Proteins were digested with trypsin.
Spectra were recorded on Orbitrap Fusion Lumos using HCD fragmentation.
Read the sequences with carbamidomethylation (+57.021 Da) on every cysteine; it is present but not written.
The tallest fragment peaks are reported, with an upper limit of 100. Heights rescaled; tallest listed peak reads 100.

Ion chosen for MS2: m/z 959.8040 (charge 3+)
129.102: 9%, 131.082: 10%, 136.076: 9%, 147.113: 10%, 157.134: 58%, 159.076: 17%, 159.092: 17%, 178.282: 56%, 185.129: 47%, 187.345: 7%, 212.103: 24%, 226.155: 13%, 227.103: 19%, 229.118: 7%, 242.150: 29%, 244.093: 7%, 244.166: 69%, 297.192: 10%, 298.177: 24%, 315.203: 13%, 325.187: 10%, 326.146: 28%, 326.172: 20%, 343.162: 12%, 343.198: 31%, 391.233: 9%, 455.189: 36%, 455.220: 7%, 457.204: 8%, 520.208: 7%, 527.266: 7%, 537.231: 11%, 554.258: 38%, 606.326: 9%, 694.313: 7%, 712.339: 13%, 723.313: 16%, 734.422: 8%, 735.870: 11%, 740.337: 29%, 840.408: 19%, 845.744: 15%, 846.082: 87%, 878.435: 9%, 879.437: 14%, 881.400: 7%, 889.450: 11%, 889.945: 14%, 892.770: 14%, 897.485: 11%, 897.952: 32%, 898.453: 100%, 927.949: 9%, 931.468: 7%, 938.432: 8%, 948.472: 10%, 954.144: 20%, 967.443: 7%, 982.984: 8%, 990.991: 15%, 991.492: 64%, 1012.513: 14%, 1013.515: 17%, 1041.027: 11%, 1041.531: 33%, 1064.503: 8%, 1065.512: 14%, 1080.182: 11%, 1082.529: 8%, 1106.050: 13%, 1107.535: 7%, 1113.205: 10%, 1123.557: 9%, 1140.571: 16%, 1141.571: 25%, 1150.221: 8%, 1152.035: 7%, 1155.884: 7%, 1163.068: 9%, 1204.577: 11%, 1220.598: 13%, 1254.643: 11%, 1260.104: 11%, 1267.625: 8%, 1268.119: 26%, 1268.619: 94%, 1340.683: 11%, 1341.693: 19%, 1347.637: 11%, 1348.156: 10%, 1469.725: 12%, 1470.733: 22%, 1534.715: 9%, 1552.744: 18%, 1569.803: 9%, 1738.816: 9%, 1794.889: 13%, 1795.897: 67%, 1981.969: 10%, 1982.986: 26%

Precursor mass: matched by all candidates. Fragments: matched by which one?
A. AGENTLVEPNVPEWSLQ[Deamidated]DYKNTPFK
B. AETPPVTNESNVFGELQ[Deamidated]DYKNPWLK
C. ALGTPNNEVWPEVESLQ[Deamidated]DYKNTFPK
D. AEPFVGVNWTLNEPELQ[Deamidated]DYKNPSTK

Which one? C, ALGTPNNEVWPEVESLQ[Deamidated]DYKNTFPK. b and y ions matched: 9 for A, 1 for B, 23 for C and 1 for D.

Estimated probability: 95%
Fragment ions:
m/z 129.102: y1-H2O+
m/z 131.082: int. GT-CO
m/z 136.076: imm. Y
m/z 147.113: y1+
m/z 157.134: a2+
m/z 159.076: int. GT
m/z 159.092: imm. W
m/z 185.129: b2+
m/z 212.103: int. PN
m/z 226.155: y2-H2O+
m/z 227.103: int. PE
m/z 229.118: int. EV
m/z 242.150: b3+
m/z 244.093: int. NE
m/z 244.166: y2+
m/z 315.203: a4+
m/z 325.187: b4-H2O+
m/z 326.146: int. PNN
m/z 326.172: int. PEV
m/z 343.162: int. NEV
m/z 343.198: b4+
m/z 391.233: y3+
m/z 455.189: int. PNNE
m/z 457.204: int. NNEV
m/z 554.258: int. PNNEV
m/z 606.326: y5+
m/z 734.422: y6+
m/z 735.870: y12++
m/z 740.337: int. PNNEVW
m/z 878.435: b9-H2O+
m/z 879.437: b9-NH3+
m/z 889.450: y15-H2O++
m/z 889.945: y15-NH3++
m/z 897.485: y7+
m/z 898.453: y15++
m/z 954.144: parent-NH3+++
m/z 982.984: y16-NH3++
m/z 991.492: y16++
m/z 1012.513: y8+
m/z 1041.027: y17++
m/z 1064.503: b10-H2O+
m/z 1065.512: b10-NH3+
m/z 1082.529: b10+
m/z 1123.557: y9-H2O+
m/z 1141.571: y9+
m/z 1254.643: y10+
m/z 1268.119: y21++
m/z 1341.693: y11+
m/z 1470.733: y12+
m/z 1552.744: y13-NH3+
m/z 1569.803: y13+
m/z 1795.897: y15+
m/z 1981.969: y16+